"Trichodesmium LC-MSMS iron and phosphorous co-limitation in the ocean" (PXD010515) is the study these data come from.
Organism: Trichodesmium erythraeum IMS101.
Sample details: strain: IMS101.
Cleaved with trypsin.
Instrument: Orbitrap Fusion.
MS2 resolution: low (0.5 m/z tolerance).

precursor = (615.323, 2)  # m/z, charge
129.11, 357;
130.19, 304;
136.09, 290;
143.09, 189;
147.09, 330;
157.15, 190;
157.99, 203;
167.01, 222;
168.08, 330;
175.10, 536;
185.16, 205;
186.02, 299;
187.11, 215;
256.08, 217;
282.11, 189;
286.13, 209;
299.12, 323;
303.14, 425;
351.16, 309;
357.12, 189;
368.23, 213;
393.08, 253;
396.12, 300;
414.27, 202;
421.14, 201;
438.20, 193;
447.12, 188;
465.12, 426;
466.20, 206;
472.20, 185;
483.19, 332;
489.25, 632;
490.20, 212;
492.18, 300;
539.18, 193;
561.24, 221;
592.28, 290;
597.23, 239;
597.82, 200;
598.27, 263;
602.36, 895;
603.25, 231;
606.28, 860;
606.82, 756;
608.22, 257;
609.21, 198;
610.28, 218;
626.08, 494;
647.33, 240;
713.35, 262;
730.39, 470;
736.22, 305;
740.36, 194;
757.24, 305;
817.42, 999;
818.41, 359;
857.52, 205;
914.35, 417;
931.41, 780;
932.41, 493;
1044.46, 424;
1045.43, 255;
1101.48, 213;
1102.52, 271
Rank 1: QGLNSQIWQR, probability 99%
Modifications: none; Molecular formula: C53H84N18O16; Calculated mass: 1228.6313 Da; Explained intensity: 50%; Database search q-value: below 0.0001; Protein's organism: Trichodesmium erythraeum; Observed mass: 1228.631 Da; Residues whose order the peaks leave open: none
Fragment matches: 157.15 -> y1-H2O, 157.99 -> a2 or y1-NH3, 168.08 -> b2-H2O, 175.10 -> y1, 186.02 -> b2, 282.11 -> b3-NH3, 286.13 -> y2-NH3, 299.12 -> b3, 303.14 -> y2, 396.12 -> b4-NH3, 472.20 -> y3-NH3 or a5, 489.25 -> y3, 490.20 -> y3 iso1, 602.36 -> y4, 603.25 -> y4 iso1, 606.28 -> precursor-H2O^2, 610.28 -> b6-H2O, 713.35 -> y5-NH3 or a7, 730.39 -> y5, 817.42 -> y6, 818.41 -> y6 iso1, 931.41 -> y7, 932.41 -> y7 iso1, 1044.46 -> y8, 1045.43 -> y8 iso1, 1101.48 -> y9